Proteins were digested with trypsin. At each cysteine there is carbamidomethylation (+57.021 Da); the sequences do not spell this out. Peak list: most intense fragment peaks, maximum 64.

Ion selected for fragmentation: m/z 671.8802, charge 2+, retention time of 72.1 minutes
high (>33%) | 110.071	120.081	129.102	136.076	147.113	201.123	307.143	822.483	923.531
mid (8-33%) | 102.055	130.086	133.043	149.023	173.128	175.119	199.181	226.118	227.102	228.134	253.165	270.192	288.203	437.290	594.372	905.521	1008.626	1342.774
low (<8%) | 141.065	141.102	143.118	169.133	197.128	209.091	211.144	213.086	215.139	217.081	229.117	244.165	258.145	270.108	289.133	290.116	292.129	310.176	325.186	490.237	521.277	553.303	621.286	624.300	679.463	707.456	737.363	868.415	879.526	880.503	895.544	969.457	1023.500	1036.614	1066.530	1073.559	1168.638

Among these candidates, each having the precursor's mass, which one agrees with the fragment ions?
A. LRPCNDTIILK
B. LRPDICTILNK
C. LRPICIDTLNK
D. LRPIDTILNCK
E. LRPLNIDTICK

Final answer: E, LRPLNIDTICK. Matched b and y fragment ions: 3 for A, 3 for B, 3 for C, 5 for D and 10 for E.

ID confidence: firm
Fragment matches:
129.102 → y1-H2O
130.086 → y1-NH3
133.043 → imm C(cam)
147.113 → y1
253.165 → b2-NH3
270.192 → b2
289.133 → y2-H2O
290.116 → y2-NH3
307.143 → y2
325.186 → int. PLN
521.277 → y4
594.372 → b5
679.463 → a6
707.456 → b6
822.483 → b7
905.521 → b8-H2O
923.531 → b8
1008.626 → a9
1036.614 → b9
1073.559 → y9